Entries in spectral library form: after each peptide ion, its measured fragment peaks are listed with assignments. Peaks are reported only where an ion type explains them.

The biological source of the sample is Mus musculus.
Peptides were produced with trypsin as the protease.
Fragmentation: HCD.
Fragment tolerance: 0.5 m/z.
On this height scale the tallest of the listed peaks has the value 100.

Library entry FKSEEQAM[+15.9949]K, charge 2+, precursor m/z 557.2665
129.2	100	y1-H2O
147.2	23	y1
276.2	26	b2
365.1	7	y3
483.8	39	y8²⁺
493.1	16	y4
548.7	35	parent-H2O²⁺
820.3	16	b7 or y7-H2O
838.4	89	y7
839.3	23	y7+i
Match confidence: high